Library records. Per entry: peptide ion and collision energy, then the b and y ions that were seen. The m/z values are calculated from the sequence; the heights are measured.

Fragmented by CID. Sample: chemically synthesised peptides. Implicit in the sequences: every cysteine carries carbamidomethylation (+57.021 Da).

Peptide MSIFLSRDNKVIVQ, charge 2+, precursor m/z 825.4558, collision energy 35
246.145 <30> [y2];
332.164 <30> [b3];
359.229 <40> [y3];
458.297 <30> [y4];
479.232 <60> [b4];
586.392 <80> [y5];
592.316 <40> [b5];
596.811 <160> [b10(2+)];
646.345 <680> [b11(2+)];
659.878 <80> [y11(2+)];
679.348 <90> [b6];
700.435 <140> [y6];
702.887 <740> [b12(2+)];
716.420 <60> [y12(2+)];
752.421 <1000> [b13(2+)];
759.936 <70> [y13(2+)];
835.449 <130> [b7];
950.476 <330> [b8];
971.563 <30> [y8];
1058.595 <110> [y9];
1064.519 <240> [b9];
1171.679 <30> [y10];
1192.614 <290> [b10];
1291.683 <340> [b11];
1318.748 <40> [y11];
1404.767 <230> [b12];
1503.835 <40> [b13]

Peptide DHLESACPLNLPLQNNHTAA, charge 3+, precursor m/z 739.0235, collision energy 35
253.093 <20> [b2];
257.124 <10> [y5(2+)];
314.146 <20> [y6(2+)];
327.148 <30> [b6(2+)];
366.177 <20> [b3];
378.175 <20> [y7(2+)];
399.199 <30> [y4];
407.163 <30> [b7(2+)];
455.690 <70> [b8(2+)];
483.244 <380> [y9(2+)];
495.220 <90> [b4];
512.232 <130> [b9(2+)];
513.242 <60> [y5];
539.786 <150> [y10(2+)];
569.253 <280> [b10(2+)];
582.252 <30> [b5];
596.807 <80> [y11(2+)];
625.795 <1000> [b11(2+)];
627.284 <170> [y6];
653.289 <120> [b6];
674.322 <100> [b12(2+)];
701.875 <280> [y13(2+)];
730.864 <530> [b13(2+)];
755.343 <80> [y7];
781.891 <70> [y14(2+)];
794.893 <120> [b14(2+)];
813.320 <280> [b7];
817.409 <20> [y15(2+)];
851.914 <60> [b15(2+)];
860.925 <20> [y16(2+)];
868.427 <70> [y8];
908.936 <40> [b16(2+)];
910.372 <40> [b8];
925.447 <20> [y17(2+)];
965.480 <890> [y9];
977.465 <50> [b17(2+)];
981.989 <40> [y18(2+)];
1023.456 <100> [b9];
1027.989 <110> [b18(2+)];
1050.518 <20> [y19(2+)];
1063.508 <50> [b19(2+)];
1078.564 <110> [y10];
1137.499 <80> [b10];
1192.607 <90> [y11];
1250.583 <180> [b11]

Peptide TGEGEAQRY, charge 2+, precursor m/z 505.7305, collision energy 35
159.076 <160> [b2];
182.081 <160> [y1];
269.143 <110> [y4(2+)];
288.119 <300> [b3];
333.664 <20> [y5(2+)];
338.182 <450> [y2];
345.140 <80> [b4];
362.175 <30> [y6(2+)];
415.194 <570> [b8(2+)];
426.696 <230> [y7(2+)];
455.207 <110> [y8(2+)];
466.241 <450> [y3];
474.183 <280> [b5];
537.278 <910> [y4];
545.220 <80> [b6];
666.321 <200> [y5];
673.279 <130> [b7];
723.342 <1000> [y6];
829.380 <170> [b8];
852.385 <160> [y7];
909.406 <40> [y8]

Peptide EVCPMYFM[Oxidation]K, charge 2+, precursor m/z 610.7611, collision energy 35
229.118 <20> [b2];
294.148 <30> [y2];
389.149 <80> [b3];
416.690 <100> [y6(2+)];
441.217 <340> [y3];
496.706 <580> [y7(2+)];
546.240 <10> [y8(2+)];
604.280 <170> [y4];
735.320 <40> [y5];
780.305 <30> [b6];
832.373 <1000> [y6];
992.404 <130> [y7];
1074.409 <20> [b8]

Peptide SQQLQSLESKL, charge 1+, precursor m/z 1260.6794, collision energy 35
457.241 <180> [b4];
476.271 <90> [y4];
585.299 <280> [b5];
589.356 <250> [y5];
672.331 <260> [b6];
676.388 <770> [y6];
785.415 <500> [b7];
804.446 <360> [y7];
914.458 <1000> [b8];
917.530 <480> [y8];
1001.490 <770> [b9];
1045.589 <380> [y9];
1129.585 <520> [b10];
1173.647 <30> [y10]

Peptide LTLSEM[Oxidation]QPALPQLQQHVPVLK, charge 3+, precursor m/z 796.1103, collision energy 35
415.255 <30> [b4];
456.318 <170> [y4];
474.785 <20> [y8(2+)];
531.327 <30> [y9(2+)];
544.298 <20> [b5];
555.386 <40> [y5];
595.356 <20> [y10(2+)];
643.883 <700> [y11(2+)];
691.333 <50> [b6];
692.445 <50> [y6];
700.425 <140> [y12(2+)];
735.943 <70> [y13(2+)];
784.470 <920> [y14(2+)];
819.392 <100> [b7];
820.504 <50> [y7];
848.499 <230> [y15(2+)];
916.444 <30> [b8];
922.017 <710> [y16(2+)];
948.562 <620> [y8];
966.006 <80> [b17(2+)];
986.538 <390> [y17(2+)];
987.482 <40> [b9];
1014.533 <50> [b18(2+)];
1030.054 <1000> [y18(2+)];
1061.647 <30> [y9];
1064.067 <70> [b19(2+)];
1086.596 <450> [y19(2+)];
1100.566 <130> [b10];
1120.609 <50> [b20(2+)];
1137.120 <30> [y20(2+)];
1286.758 <100> [y11];
1399.842 <10> [y12];
1567.932 <20> [y14]

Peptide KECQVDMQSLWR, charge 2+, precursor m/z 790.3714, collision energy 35
258.145 <20> [b2];
361.198 <110> [y2];
418.175 <50> [b3];
474.282 <80> [y3];
517.758 <30> [y8(2+)];
546.234 <20> [b4];
561.314 <250> [y4];
581.787 <20> [y9(2+)];
610.276 <20> [b10(2+)];
645.302 <140> [b5];
661.803 <100> [y10(2+)];
689.373 <210> [y5];
703.316 <60> [b11(2+)];
726.324 <310> [y11(2+)];
760.329 <610> [b6];
820.413 <1000> [y6];
891.370 <60> [b7];
935.440 <890> [y7];
1019.428 <70> [b8];
1034.509 <380> [y8];
1106.460 <30> [b9];
1162.567 <220> [y9];
1219.545 <100> [b10];
1322.598 <370> [y10];
1405.624 <100> [b11];
1451.641 <250> [y11]